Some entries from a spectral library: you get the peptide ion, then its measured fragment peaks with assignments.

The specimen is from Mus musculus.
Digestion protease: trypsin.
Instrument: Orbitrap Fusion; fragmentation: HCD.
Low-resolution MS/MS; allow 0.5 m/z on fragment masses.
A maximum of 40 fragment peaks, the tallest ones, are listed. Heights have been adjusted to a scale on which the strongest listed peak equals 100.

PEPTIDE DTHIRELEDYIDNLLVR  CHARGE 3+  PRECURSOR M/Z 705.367
m/z: 136.08 Int.: 39 imm Y
m/z: 175.15 Int.: 12 y1
m/z: 354.15 Int.: 10 b3
m/z: 376.70 Int.: 12 b6(2+)
m/z: 387.29 Int.: 11 y3
m/z: 419.51 Int.: 11
m/z: 433.52 Int.: 13 b7(2+)
m/z: 447.28 Int.: 19
m/z: 497.89 Int.: 18 b8(2+)
m/z: 500.30 Int.: 11 y4
m/z: 546.20 Int.: 17 b9-18(2+)
m/z: 555.36 Int.: 100 b9(2+)
m/z: 614.43 Int.: 29 y5
m/z: 622.96 Int.: 29
m/z: 636.94 Int.: 22 b10(2+)
m/z: 665.65 Int.: 16
m/z: 693.77 Int.: 19 b11(2+)
m/z: 699.51 Int.: 24 p-18(3+)
m/z: 729.47 Int.: 67 y6
m/z: 730.40 Int.: 25 y6 13C
m/z: 757.37 Int.: 16
m/z: 817.74 Int.: 11
m/z: 821.82 Int.: 11
m/z: 824.57 Int.: 13 y13(2+)
m/z: 842.45 Int.: 42 y7
m/z: 843.52 Int.: 14 y7 13C
m/z: 881.12 Int.: 31 y14(2+)
m/z: 937.99 Int.: 13
m/z: 949.76 Int.: 18 y15(2+)
m/z: 994.46 Int.: 23 b8
m/z: 1005.59 Int.: 12 y8
m/z: 1006.97 Int.: 30
m/z: 1068.26 Int.: 12
m/z: 1072.10 Int.: 12
m/z: 1085.78 Int.: 13
m/z: 1109.52 Int.: 24 b9
m/z: 1110.72 Int.: 14 b9 13C
m/z: 1120.67 Int.: 15 y9
m/z: 1272.64 Int.: 24 b10
m/z: 1288.87 Int.: 11
Conf.: 0.99